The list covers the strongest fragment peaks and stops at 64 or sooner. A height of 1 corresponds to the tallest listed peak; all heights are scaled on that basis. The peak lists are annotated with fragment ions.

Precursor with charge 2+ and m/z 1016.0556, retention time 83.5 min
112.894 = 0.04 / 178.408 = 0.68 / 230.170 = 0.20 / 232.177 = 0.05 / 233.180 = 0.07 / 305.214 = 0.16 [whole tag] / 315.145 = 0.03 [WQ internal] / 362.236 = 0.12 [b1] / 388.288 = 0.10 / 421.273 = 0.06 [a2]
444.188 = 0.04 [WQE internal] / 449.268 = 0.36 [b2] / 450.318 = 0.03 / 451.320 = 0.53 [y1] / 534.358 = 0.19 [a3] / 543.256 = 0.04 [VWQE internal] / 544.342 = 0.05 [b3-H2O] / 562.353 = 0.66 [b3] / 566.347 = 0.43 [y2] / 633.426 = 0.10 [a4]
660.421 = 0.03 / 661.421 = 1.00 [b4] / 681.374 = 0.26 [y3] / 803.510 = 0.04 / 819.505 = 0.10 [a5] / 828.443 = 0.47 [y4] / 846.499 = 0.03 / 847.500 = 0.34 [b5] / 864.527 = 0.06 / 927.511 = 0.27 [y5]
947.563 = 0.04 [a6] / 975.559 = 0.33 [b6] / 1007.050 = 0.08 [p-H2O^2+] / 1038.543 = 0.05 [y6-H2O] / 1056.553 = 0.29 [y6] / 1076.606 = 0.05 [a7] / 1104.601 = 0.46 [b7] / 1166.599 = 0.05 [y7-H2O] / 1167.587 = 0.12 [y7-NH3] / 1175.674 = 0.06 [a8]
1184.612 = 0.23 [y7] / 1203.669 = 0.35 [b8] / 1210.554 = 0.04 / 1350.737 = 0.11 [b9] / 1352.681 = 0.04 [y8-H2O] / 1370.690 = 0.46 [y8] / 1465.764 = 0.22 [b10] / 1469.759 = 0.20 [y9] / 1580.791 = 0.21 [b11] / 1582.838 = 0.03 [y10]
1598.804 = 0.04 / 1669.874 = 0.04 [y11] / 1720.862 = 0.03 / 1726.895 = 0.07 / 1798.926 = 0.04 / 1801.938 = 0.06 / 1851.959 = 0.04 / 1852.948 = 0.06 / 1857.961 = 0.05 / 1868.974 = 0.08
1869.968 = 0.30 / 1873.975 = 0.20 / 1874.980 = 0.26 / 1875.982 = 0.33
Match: [+304.2071]-GSIVWQEVFDDK[+304.2071] (confidence 99%)
Chemical formula: C81[13C]14H145N17[15N]4O27; Theoretical neutral mass: 2030.0970 Da; Error: -0.2 ppm; Bonds covered: 11 of 11; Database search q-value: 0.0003; Source protein: Beta-hexosaminidase subunit beta (HEXB, P07686); Organism: Homo sapiens

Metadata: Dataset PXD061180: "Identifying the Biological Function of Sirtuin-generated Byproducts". Organism of origin: Homo sapiens. Enzymatic digestion was performed using trypsin. Peptides were fragmented with HCD and the spectra were recorded on Orbitrap Fusion Lumos.